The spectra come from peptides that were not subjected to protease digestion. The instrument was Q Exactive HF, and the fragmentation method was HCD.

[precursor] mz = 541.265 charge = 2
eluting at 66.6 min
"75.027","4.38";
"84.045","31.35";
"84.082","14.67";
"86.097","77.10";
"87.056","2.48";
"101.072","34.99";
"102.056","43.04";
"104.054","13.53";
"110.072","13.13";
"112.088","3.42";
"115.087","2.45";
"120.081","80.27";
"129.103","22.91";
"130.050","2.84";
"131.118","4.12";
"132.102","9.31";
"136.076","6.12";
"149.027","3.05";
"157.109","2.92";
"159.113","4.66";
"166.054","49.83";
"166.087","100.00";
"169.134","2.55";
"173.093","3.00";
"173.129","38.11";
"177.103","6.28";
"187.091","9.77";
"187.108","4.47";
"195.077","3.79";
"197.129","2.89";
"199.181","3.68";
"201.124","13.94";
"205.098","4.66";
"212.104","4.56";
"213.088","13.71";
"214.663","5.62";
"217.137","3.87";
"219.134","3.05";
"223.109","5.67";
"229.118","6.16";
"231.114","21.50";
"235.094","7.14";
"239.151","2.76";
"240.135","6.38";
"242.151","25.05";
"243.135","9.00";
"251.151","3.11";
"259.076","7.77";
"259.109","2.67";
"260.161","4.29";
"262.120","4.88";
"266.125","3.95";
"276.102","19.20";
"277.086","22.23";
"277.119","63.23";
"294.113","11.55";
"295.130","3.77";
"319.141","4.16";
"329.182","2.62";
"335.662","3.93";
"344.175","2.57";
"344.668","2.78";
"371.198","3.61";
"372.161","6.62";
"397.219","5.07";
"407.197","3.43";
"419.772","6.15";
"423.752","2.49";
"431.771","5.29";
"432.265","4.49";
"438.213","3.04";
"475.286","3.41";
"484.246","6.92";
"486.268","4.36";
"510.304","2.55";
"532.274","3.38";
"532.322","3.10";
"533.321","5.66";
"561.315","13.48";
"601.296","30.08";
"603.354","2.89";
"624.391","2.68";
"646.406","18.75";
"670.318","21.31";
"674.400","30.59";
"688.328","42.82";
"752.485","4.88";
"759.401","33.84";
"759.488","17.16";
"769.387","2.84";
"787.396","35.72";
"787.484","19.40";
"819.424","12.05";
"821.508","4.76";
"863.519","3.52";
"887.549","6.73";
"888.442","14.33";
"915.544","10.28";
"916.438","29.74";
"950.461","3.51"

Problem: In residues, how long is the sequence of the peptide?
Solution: 9 residues.

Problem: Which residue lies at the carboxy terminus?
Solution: Phenylalanine, symbol F.

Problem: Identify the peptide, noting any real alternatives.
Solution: RESLDSVEF, 99%

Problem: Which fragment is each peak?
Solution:
166.087  y1 +F
295.130  y2 +E
486.268  b4
601.296  b5 +D
688.328  b6 +S
344.668  b6²⁺
787.396  b7 +V
916.438  b8 +E
277.119  y2-H2O
670.318  b6-H2O
335.662  b6-H2O²⁺
769.387  b7-H2O
759.401  a7
888.442  a8
84.045  imm(E-H2O)
86.097  imm(L/I)
102.056  imm(E)
112.088  imm(R-NH3)
120.081  imm(F)

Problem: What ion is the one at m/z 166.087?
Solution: The peak at m/z 166.087 is assigned to y1, which represents the last residue (F), charge 1+.

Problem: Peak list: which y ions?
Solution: y1 and y2.

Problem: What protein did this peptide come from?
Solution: SCL-interrupting locus protein (STIL, Q15468), residues 178 to 186.

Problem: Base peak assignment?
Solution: m/z: 166.087 | Ion: y1 | Description: the last residue (F), charge 1+